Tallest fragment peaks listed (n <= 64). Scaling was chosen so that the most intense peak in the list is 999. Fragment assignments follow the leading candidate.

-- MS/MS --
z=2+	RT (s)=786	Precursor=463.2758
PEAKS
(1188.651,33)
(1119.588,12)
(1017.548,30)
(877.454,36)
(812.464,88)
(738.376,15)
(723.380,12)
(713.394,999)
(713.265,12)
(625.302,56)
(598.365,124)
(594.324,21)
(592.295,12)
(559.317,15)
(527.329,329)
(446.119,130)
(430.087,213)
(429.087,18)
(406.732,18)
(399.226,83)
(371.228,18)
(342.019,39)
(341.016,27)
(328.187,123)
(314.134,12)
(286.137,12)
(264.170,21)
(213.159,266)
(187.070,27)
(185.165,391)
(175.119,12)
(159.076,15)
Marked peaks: int DA-CO = 159.076 | y1 = 175.119 | a2 = 185.165 | int DA = 187.070 | b2 = 213.159 | y5(2+) = 264.170 | b3 = 328.187 | a4 = 371.228 | b4 = 399.226 | y8(2+) = 406.732 | y5 = 527.329 | y6 = 598.365 | y7 = 713.394 | y8 = 812.464
ID: LVDAPAAIR - 99%
Modifications: none; Molecular formula: C41H72N12O12; Monoisotopic mass: 924.5393 Da; Explained intensity: 78%; Cleavages seen: 5 of 8; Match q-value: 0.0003; Observed mass: 924.537 Da

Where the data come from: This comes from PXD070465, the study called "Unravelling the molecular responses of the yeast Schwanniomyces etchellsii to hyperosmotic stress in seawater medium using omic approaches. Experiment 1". Recorded for this sample: organism: Schwanniomyces etchellsii; strain: CECT 11406; material: yeast cells. The digesting enzyme was trypsin. Analysis was carried out on TripleTOF 6600+.